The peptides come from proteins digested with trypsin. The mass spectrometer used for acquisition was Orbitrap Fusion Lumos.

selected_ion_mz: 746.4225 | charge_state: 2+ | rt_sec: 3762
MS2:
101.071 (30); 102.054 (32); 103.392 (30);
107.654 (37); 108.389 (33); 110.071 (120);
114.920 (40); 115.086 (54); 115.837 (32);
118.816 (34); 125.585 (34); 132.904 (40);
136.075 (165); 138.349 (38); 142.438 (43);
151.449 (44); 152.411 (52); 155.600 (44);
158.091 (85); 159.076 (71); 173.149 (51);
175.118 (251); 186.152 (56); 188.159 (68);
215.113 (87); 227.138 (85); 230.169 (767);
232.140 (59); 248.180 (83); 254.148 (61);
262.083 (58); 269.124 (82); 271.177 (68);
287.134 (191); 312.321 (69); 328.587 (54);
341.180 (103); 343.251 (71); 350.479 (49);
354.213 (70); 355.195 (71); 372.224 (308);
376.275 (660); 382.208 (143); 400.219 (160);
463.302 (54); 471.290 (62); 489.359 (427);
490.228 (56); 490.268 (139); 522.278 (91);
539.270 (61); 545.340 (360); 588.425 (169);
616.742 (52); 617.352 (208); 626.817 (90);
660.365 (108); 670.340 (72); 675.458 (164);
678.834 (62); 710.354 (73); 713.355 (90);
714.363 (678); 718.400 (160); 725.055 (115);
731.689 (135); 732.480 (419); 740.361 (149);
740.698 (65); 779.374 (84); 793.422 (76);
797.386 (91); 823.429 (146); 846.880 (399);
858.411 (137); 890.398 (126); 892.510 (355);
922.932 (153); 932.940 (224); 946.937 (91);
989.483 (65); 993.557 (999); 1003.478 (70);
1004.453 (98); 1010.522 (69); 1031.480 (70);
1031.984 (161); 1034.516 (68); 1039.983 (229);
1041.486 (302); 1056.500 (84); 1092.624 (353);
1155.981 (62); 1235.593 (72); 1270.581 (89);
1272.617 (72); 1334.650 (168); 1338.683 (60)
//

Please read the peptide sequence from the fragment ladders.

Since the precursor at m/z 746.4225 has charge 2+, its neutral mass is 1490.830 Da.

y ladder (C-terminus first), start = water + proton (19.018):
y1 376.275: +357.257 = K(+229.16)
y2 489.359: +113.084 = L/I
y3 588.425: +99.066 = V
y4 675.458: +87.033 = S
y5 732.480: +57.022 = G
y6 892.510: +160.030 = C(+57.02)
y7 993.557: +101.047 = T
y8 1092.624: +99.067 = V
From the last y ion to the whole peptide (MH+): 399.21 = a gap, left open

b ladder (N-terminus first), start = proton (1.007):
b2 159.076: +158.069 = a gap that could be A + S, or G + T
b ion 287.134: +128.058 = a gap that could be Q, or A + G
b ion 400.219: +113.085 = L/I
b ion 1003.478: +603.259 = a gap, left open
Delta mass, final b ion to full peptide (MH+ minus water): 470.35 = a gap that could be K(+229.16) + L/I

Combined: [gap 158.069][gap 128.058]LVTC(cam)GSVLK(tmt). These steps give only the mass of each gap. Mass does not tell L from I, so L stands for either.

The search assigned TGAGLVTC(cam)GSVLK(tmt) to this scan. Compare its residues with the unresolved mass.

TG accounts for the 158.069 gap (calc. 158.069).
AG accounts for the 128.058 gap (calc. 128.059).
Whole peptide: calculated 1490.833 Da, measured 1490.830.

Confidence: confident
Assignments:
376.28 y1
489.36 y2
588.43 y3
675.46 y4
732.48 y5
892.51 y6
993.56 y7
1092.62 y8
159.08 b2
287.13 b4
400.22 b5
1003.48 b11
269.12 b4-H2O
382.21 b5-H2O
372.22 a5
230.17 intact tag